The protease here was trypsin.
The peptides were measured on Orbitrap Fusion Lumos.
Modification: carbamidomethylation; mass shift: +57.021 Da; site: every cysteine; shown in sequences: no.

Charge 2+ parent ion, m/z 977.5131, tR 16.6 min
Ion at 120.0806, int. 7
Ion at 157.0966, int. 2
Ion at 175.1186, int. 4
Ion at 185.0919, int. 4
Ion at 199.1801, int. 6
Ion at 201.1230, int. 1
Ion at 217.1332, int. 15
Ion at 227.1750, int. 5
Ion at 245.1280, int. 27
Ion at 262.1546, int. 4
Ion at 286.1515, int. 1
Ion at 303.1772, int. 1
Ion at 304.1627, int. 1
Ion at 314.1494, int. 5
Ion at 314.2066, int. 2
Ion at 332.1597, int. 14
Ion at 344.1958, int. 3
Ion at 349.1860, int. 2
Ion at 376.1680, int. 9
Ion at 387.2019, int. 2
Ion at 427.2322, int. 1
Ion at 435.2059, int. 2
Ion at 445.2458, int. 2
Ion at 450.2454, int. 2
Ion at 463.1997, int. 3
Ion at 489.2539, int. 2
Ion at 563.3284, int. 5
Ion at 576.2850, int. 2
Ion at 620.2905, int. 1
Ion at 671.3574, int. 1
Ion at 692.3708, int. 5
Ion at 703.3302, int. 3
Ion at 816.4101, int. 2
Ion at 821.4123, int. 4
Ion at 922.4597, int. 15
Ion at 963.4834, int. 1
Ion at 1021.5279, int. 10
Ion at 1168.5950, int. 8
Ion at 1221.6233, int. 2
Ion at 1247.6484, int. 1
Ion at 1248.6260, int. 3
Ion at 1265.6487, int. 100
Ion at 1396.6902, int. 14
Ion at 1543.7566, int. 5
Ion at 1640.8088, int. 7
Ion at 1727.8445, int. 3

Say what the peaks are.
120.0806 (imm. F), 157.0966 (internal SP-CO), 175.1186 (y1), 185.0919 (internal SP), 199.1801 (a2), 201.1230 (internal LS), 217.1332 (internal PF-CO), 227.1750 (b2), 245.1280 (internal PF), 286.1515 (y2-NH3), 303.1772 (y2), 314.1494 (internal SPF-H2O), 314.2066 (b3), 332.1597 (internal SPF), 344.1958 (internal PFV), 376.1680 (internal PFM), 445.2458 (internal LSPF), 450.2454 (y3), 463.1997 (internal SPFM), 563.3284 (y4), 576.2850 (y9-NH3 2+), 620.2905 (internal PFMPF), 671.3574 (b6-H2O), 692.3708 (y5), 703.3302 (internal PFVTEE), 821.4123 (y6), 922.4597 (y7), 1021.5279 (y8), 1168.5950 (y9), 1247.6484 (y10-H2O), 1248.6260 (y10-NH3), 1265.6487 (y10), 1396.6902 (y11), 1543.7566 (y12), 1640.8088 (y13), 1727.8445 (y14)

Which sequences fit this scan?
LLSPFMPFVTEELFQR
Posterior probability: 99%

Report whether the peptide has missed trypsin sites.
None present.